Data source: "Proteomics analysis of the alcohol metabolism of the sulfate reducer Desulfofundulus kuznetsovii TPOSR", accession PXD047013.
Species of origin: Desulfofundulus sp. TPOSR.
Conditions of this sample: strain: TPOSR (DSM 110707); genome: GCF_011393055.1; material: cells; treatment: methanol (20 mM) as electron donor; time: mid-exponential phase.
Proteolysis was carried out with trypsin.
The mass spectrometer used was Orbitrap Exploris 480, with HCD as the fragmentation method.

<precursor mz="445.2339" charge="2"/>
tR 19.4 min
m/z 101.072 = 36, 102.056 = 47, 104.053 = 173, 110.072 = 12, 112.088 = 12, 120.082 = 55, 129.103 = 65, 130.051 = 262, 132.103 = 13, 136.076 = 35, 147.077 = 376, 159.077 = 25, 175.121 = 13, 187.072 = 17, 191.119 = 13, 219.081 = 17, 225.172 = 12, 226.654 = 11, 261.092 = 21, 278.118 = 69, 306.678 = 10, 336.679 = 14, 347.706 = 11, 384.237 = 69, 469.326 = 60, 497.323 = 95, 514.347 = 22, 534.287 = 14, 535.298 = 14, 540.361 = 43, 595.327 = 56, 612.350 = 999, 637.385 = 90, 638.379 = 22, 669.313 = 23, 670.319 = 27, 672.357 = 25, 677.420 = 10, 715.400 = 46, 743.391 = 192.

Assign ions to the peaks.
- 147.077: y_1
- 278.118: y_2
- 384.237: b_3
- 497.323: b_4
- 612.350: b_5
- 306.678: b_5^2
- 743.391: b_6
- 130.051: y_1-NH3
- 261.092: y_2-NH3
- 595.327: b_5-NH3
- 469.326: a_4
- 715.400: a_6
- 101.072: Q immonium
- 104.053: M immonium
- 112.088: R-NH3 immonium

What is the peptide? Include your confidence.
{"RINLDMQ": 0.90}

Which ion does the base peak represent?
The signal at m/z 612.350 corresponds to b_5, namely the first 5 residues (RINLD), charge 1+.

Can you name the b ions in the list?
b3, b4, b5 and b6.

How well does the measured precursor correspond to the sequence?
Since the calculated m/z is 445.2316, the error works out to +5.1 ppm.